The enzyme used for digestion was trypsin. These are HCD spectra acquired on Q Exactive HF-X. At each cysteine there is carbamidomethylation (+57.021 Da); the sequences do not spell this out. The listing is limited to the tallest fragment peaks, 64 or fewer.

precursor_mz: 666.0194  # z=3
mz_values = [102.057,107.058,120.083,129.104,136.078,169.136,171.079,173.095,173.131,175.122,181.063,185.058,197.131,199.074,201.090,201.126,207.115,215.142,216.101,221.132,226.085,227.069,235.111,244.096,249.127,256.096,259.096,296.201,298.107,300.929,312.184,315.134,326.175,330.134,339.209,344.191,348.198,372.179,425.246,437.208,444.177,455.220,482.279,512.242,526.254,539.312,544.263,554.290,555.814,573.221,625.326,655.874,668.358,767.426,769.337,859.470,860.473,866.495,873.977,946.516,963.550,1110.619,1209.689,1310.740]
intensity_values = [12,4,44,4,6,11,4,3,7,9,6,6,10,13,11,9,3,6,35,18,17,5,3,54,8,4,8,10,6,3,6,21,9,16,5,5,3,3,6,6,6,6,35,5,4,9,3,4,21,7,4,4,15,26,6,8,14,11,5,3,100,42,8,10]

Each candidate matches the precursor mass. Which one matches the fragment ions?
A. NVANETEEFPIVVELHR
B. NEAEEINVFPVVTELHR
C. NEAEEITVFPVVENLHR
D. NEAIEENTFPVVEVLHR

Option C. Ion types: b and y; matched: 2 for A, 8 for B, 17 for C and 6 for D.

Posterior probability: 99%
Explained peaks:
m/z 175.122: y1
m/z 312.184: y2
m/z 539.312: y4
m/z 668.358: y5
m/z 767.426: y6
m/z 866.495: y7
m/z 963.550: y8
m/z 482.279: y8(2+)
m/z 1110.619: y9
m/z 555.814: y9(2+)
m/z 1209.689: y10
m/z 1310.740: y11
m/z 655.874: y11(2+)
m/z 244.096: b2
m/z 315.134: b3
m/z 444.177: b4
m/z 573.221: b5
m/z 946.516: y8-17
m/z 226.085: b2-18
m/z 227.069: b2-17
m/z 298.107: b3-17
m/z 216.101: a2
m/z 169.136: PV-28 internal
m/z 173.095: EA-28 internal
m/z 173.131: TV-28 internal
m/z 197.131: PV internal
m/z 201.090: EA internal
m/z 201.126: TV internal
m/z 215.142: IT internal
m/z 259.096: EE internal
m/z 296.201: PVV internal
m/z 330.134: EAE internal
m/z 348.198: TVF internal
m/z 372.179: EEI internal
m/z 425.246: PVVE internal
m/z 102.057: imm. E
m/z 120.083: imm. F